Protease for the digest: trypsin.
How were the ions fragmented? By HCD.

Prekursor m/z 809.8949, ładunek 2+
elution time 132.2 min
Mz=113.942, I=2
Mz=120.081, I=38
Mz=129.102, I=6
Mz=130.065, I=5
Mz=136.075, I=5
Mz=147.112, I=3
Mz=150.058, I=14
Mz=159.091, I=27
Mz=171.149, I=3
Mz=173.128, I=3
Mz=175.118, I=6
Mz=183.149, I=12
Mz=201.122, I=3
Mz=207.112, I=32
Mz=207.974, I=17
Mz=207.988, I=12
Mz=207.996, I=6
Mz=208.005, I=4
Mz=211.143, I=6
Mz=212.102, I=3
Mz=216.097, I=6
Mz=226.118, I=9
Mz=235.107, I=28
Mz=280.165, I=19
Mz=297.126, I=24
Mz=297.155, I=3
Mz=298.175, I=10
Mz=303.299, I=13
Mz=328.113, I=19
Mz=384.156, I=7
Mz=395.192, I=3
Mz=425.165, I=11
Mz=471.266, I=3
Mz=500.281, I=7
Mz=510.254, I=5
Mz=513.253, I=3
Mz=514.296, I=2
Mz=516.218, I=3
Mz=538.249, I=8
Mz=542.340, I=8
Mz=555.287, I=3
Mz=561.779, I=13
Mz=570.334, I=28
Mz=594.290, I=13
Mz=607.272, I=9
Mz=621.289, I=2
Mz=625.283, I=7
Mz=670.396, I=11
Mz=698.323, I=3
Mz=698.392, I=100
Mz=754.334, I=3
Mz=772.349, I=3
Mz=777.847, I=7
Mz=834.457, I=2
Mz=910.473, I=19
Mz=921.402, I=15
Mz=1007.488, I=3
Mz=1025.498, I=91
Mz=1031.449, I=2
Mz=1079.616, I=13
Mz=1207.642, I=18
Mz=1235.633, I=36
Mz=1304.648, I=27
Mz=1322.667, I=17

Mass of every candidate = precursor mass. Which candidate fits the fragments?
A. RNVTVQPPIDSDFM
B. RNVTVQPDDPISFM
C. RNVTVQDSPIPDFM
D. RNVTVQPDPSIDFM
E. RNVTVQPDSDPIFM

B, i.e. RNVTVQPDDPISFM. b and y ions with a match: 8 for A, 14 for B, 8 for C, 9 for D and 8 for E.

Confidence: 99%
Labelled peaks: 120.081: imm. F | 150.058: y1 | 173.128: VT-CO internal | 183.149: PI-CO internal | 201.122: VT internal | 207.112: SF-CO internal | 211.143: PI internal | 226.118: QP internal | 235.107: SF internal | 280.165: PIS-H2O internal | 297.126: y2 | 298.175: PIS internal | 328.113: PDD internal | 384.156: y3 | 425.165: PDDP internal | 471.266: b4 | 513.253: b9++ | 538.249: PDDPI internal | 542.340: a5 | 561.779: b10++ | 570.334: b5 | 594.290: y5 | 625.283: PDDPIS internal | 670.396: a6 | 698.392: b6 | 910.473: b8 | 921.402: y8 | 1007.488: b9-H2O | 1025.498: b9 | 1031.449: y9-H2O | 1207.642: a11 | 1235.633: b11 | 1304.648: b12-H2O | 1322.667: b12